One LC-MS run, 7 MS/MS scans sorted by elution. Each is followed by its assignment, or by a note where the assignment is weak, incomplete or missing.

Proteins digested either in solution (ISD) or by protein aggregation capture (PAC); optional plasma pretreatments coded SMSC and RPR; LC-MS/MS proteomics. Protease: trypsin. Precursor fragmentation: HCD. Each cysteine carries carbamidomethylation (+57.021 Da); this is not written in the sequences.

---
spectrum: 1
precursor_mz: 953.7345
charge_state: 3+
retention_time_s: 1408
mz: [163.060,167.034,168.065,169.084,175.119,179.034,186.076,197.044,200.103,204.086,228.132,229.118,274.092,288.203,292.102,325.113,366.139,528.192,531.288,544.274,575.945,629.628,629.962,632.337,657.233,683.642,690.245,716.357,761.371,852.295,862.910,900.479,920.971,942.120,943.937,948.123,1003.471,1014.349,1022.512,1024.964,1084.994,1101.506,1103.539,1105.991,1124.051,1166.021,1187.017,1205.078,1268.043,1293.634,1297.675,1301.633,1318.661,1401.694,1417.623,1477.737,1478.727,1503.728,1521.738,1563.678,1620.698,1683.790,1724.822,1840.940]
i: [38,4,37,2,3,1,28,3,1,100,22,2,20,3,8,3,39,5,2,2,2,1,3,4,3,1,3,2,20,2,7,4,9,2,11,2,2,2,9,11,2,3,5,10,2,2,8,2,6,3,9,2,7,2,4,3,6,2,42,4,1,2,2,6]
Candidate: IDSTGNVTNELR with an N-glycan of about 1541 Da, composition not settled (prob. 90%)
Fragment matches: [(175.119, "y1 +R"), (288.203, "y2 +L"), (531.288, "y4 +NE"), (632.337, "y5 +T"), (229.118, "b2 +ID"), (168.065, "oxonium HexNAc-2H2O"), (186.076, "oxonium HexNAc-H2O"), (204.086, "oxonium HexNAc"), (366.139, "oxonium HexHexNAc"), (528.192, "oxonium Hex2HexNAc"), (629.628, "Y3+++"), (683.642, "Y4+++"), (761.371, "Y1++"), (862.910, "Y2++"), (943.937, "Y3++"), (1024.964, "Y4++"), (1105.991, "Y5++"), (1318.661, "Y0"), (1521.738, "Y1"), (1724.822, "Y2"), (629.962, "Y3+++ M+1")]

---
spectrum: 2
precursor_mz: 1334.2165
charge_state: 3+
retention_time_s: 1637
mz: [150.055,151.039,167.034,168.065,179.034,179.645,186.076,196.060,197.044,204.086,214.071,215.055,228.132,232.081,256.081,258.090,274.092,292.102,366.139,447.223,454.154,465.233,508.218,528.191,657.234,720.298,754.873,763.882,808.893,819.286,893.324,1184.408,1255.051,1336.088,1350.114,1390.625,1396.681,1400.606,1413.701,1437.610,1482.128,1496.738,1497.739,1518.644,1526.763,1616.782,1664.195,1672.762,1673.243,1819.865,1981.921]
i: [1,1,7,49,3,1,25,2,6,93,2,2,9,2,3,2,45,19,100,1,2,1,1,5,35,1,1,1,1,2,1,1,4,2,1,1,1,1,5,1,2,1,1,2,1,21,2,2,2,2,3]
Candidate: unidentified

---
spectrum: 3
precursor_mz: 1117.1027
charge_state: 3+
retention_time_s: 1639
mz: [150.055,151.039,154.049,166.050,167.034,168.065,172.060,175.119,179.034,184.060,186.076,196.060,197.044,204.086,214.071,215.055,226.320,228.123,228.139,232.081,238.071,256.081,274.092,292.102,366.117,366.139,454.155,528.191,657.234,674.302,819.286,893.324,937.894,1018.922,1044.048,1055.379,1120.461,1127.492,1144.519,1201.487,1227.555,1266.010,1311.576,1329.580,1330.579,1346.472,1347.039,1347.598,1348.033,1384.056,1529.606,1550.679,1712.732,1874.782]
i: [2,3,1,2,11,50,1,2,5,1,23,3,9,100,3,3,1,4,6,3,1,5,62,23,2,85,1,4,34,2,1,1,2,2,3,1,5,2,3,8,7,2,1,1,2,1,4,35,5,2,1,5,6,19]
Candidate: none found

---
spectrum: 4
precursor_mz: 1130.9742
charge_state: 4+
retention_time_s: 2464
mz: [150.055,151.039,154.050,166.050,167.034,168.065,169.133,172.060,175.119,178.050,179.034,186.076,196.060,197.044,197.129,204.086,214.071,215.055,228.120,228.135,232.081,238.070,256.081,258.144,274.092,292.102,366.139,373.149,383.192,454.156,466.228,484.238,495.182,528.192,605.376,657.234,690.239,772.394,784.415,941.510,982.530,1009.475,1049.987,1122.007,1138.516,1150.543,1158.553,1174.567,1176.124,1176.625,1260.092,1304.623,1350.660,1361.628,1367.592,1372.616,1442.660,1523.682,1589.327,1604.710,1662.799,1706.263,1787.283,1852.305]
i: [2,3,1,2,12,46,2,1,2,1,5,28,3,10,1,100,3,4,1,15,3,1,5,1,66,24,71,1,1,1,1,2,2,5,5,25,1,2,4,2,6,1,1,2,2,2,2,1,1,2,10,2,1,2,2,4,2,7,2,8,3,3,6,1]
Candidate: LGSYPVGGN(HexNAc4Hex5NeuAc2)VSFECEDGFILR (prob. 90%)
Fragment matches: [(175.119, "y1 +R"), (605.376, "y5"), (1009.475, "y8 +CED"), (1138.516, "y9 +E"), (1372.616, "y11 +SF"), (258.144, "b3 +LGS"), (168.065, "oxonium HexNAc-2H2O"), (186.076, "oxonium HexNAc-H2O"), (204.086, "oxonium HexNAc"), (274.092, "oxonium NeuAc-H2O"), (292.102, "oxonium NeuAc"), (366.139, "oxonium HexHexNAc"), (528.192, "oxonium Hex2HexNAc"), (657.234, "oxonium HexHexNAcNeuAc"), (1158.553, "Y0++"), (1260.092, "Y1++"), (1361.628, "Y2++"), (1442.660, "Y3++"), (1523.682, "Y4++"), (1604.710, "Y5++"), (169.133, "int(PV-CO)"), (197.129, "int(PV)")]

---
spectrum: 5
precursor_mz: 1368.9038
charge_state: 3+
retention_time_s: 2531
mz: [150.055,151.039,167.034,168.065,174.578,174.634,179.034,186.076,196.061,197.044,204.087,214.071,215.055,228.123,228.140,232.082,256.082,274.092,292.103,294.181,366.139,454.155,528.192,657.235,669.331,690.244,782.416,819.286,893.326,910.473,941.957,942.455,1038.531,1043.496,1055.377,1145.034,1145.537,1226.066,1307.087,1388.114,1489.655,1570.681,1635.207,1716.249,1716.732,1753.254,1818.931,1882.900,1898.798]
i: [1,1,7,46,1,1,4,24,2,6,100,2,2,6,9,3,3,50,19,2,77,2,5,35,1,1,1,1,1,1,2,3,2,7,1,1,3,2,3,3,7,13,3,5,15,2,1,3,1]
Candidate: LGACNDTLQQLM(ox)EVFK, glycosylated (about 2222 Da of glycan, composition uncertain) (prob. 90%)
Fragment matches: [(294.181, "y2 +FK"), (669.331, "y5 +M(ox)EV"), (782.416, "y6 +L"), (910.473, "y7 +Q"), (1038.531, "y8 +Q"), (168.065, "oxonium HexNAc-2H2O"), (186.076, "oxonium HexNAc-H2O"), (204.087, "oxonium HexNAc"), (274.092, "oxonium NeuAc-H2O"), (292.103, "oxonium NeuAc"), (366.139, "oxonium HexHexNAc"), (528.192, "oxonium Hex2HexNAc"), (657.235, "oxonium HexHexNAcNeuAc"), (941.957, "Y0++"), (1043.496, "Y1++"), (1145.034, "Y2++"), (1226.066, "Y3++"), (1307.087, "Y4++"), (1388.114, "Y5++"), (1882.900, "Y0"), (942.455, "Y0++ M+1"), (1145.537, "Y2++ M+1")]

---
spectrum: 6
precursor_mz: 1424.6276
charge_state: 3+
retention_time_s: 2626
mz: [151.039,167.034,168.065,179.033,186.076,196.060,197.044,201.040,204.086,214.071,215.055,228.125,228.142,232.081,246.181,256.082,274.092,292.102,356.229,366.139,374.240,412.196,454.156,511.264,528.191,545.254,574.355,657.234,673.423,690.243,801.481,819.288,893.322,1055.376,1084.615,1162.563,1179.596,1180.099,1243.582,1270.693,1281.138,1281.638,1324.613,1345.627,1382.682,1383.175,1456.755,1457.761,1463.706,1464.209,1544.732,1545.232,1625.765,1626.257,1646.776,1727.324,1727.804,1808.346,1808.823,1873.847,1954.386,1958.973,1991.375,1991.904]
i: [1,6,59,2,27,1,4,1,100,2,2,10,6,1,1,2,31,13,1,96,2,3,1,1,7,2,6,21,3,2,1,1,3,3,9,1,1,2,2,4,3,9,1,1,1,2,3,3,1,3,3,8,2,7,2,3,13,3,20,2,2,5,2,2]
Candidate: IVGGTN(HexNAc4Hex5NeuAc1)SSWGEWPWQVSLQVK (prob. 90%)
Fragment matches: [(246.181, "y2 +VK"), (374.240, "y3 +Q"), (574.355, "y5 +SL"), (673.423, "y6 +V"), (801.481, "y7 +Q"), (1084.615, "y9 +PW"), (1270.693, "y10 +W"), (1456.755, "y12 +GE"), (356.229, "y3-H2O"), (168.065, "oxonium HexNAc-2H2O"), (186.076, "oxonium HexNAc-H2O"), (204.086, "oxonium HexNAc"), (274.092, "oxonium NeuAc-H2O"), (292.102, "oxonium NeuAc"), (366.139, "oxonium HexHexNAc"), (528.191, "oxonium Hex2HexNAc"), (657.234, "oxonium HexHexNAcNeuAc"), (1179.596, "Y0++"), (1281.138, "Y1++"), (1382.682, "Y2++"), (1463.706, "Y3++"), (1544.732, "Y4++"), (1625.765, "Y5++"), (412.196, "int(PWQ)"), (511.264, "int(PWQV)"), (1180.099, "Y0++ M+1"), (1281.638, "Y1++ M+1"), (1383.175, "Y2++ M+1"), (1457.761, "y12 M+1"), (1464.209, "Y3++ M+1"), (1545.232, "Y4++ M+1")]

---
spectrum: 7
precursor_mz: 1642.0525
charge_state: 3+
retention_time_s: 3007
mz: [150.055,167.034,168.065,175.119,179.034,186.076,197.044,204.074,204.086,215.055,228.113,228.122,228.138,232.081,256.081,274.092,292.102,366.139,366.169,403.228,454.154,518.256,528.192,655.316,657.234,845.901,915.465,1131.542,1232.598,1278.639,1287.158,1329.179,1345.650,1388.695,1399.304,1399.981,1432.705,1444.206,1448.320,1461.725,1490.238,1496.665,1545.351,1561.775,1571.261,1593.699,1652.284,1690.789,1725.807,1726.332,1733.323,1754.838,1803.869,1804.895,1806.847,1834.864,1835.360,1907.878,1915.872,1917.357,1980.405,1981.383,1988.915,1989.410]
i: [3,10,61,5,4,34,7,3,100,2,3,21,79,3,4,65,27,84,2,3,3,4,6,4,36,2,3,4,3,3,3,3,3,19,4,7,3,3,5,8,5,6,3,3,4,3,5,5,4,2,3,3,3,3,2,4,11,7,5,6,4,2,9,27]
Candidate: VTQN(HexNAc4Hex5Fuc1NeuAc2)LTLIEESLTSEFIHDIDR (prob. 90%)
Fragment matches: [(175.119, "y1 +R"), (403.228, "y3 +ID"), (518.256, "y4 +D"), (655.316, "y5 +H"), (915.465, "y7 +FI"), (1131.542, "y9 +SE"), (1232.598, "y10 +T"), (1432.705, "y12 +SL"), (1690.789, "y14 +EE"), (845.901, "y14++"), (1803.869, "y15 +I"), (168.065, "oxonium HexNAc-2H2O"), (186.076, "oxonium HexNAc-H2O"), (204.086, "oxonium HexNAc"), (274.092, "oxonium NeuAc-H2O"), (292.102, "oxonium NeuAc"), (366.139, "oxonium HexHexNAc"), (528.192, "oxonium Hex2HexNAc"), (657.234, "oxonium HexHexNAcNeuAc"), (1287.158, "Y0++"), (1388.695, "Y1++"), (1461.725, "Y1+Fuc++"), (1490.238, "Y2++"), (1571.261, "Y3++"), (1652.284, "Y4++"), (1733.323, "Y5++")]